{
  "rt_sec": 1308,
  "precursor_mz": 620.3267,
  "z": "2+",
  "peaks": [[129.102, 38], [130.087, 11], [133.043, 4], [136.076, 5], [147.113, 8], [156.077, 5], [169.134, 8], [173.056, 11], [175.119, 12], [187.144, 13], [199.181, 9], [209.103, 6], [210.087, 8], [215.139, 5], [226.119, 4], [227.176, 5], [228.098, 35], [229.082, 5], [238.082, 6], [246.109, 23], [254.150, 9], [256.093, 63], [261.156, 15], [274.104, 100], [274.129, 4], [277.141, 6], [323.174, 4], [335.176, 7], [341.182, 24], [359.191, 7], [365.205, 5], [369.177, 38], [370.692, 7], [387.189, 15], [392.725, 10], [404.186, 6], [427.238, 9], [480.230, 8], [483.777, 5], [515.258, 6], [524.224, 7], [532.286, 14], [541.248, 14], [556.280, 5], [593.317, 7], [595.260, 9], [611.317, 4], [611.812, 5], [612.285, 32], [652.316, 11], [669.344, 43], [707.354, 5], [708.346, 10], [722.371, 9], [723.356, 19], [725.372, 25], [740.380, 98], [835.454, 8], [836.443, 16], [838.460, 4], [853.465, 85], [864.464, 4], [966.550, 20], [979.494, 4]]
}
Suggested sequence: DGTIIAHRDNK
Reliability: 99%
Monoisotopic mass: 1238.6367 Da
Share of listed intensity explained: 74%
Bond coverage: 9 of 10
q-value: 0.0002
Species: Treponema denticola
Residues the ladder does not order: D1-G2
Marked peaks: 129.102 y1-H2O | 130.087 y1-NH3 | 147.113 y1 | 173.056 b2 | 187.144 internal-TI-CO | 199.181 internal-II-CO | 209.103 internal-AH | 215.139 internal-TI | 227.176 internal-II | 246.109 a3 | 256.093 b3-H2O | 261.156 y2 | 274.104 b3 | 335.176 y5++ | 359.191 a4 | 365.205 internal-AHR | 369.177 b4-H2O | 370.692 y6++ | 387.189 b4 | 427.238 y7++ | 480.230 internal-AHRD | 483.777 y8++ | 515.258 y4-NH3 | 532.286 y4 | 611.317 parent-H2O++ | 611.812 parent-NH3++ | 652.316 y5-NH3 | 669.344 y5 | 722.371 y6-H2O | 723.356 y6-NH3 | 740.380 y6 | 835.454 y7-H2O | 836.443 y7-NH3 | 853.465 y7 | 864.464 b8 | 966.550 y8 | 979.494 b9

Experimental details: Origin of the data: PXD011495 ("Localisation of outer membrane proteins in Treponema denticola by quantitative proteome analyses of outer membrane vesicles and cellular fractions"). organism=Treponema denticola ATCC 35405. Recorded for this sample: strain: ATCC 35405. enzyme=trypsin. What were the spectra measured on? Q Exactive.